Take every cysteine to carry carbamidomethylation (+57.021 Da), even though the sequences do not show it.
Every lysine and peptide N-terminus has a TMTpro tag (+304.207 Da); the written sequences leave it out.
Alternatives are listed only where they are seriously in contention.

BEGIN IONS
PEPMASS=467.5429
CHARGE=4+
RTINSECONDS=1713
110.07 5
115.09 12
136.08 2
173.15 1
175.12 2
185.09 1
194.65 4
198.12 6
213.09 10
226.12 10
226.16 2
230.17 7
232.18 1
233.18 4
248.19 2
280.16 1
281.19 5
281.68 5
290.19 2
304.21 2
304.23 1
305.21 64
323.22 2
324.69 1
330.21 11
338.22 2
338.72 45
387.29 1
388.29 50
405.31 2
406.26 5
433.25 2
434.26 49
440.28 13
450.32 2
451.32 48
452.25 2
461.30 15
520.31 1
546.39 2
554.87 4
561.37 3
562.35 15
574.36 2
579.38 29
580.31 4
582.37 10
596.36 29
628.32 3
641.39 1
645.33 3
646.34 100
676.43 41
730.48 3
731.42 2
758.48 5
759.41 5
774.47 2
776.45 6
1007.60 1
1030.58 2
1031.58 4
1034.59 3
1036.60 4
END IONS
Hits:
1. EPDIKPQK - very high
Modified residues: only the fixed ones; Elemental formula: C66[13C]21H146N14[15N]6O23; Calculated monoisotopic mass: 1866.1396 Da; Share of listed intensity explained: 72%; Bonds covered: 6 of 7; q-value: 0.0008; Protein: BRO1 domain-containing protein BROX (BROX, Q5VW32); Observed mass: 1866.142 Da; Order not fixed by the main ion series: P2-D3
Fragment assignments: 451.32 (y_1+), 226.16 (y_1++), 579.38 (y_2+), 290.19 (y_2++), 676.43 (y_3+), 338.72 (y_3++), 554.87 (y_4++), 434.26 (b_1+), 646.34 (b_3+), 596.36 (b_5++), 561.37 (y_2-H2O+), 562.35 (y_2-NH3+), 281.68 (y_2-NH3++), 330.21 (y_3-NH3++), 628.32 (b_3-H2O+), 406.26 (a_1+), 185.09 (int PD-CO), 198.12 (int PQ-CO), 213.09 (int PD), 226.12 (int PQ), 546.39 (int IK), 758.48 (int PDIK), 305.21 (tag ion)

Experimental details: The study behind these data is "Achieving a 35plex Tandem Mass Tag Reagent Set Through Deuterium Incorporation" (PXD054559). The sample was obtained from Homo sapiens. The sample: material: cells. The enzyme used for digestion was trypsin. Fragmentation used: HCD.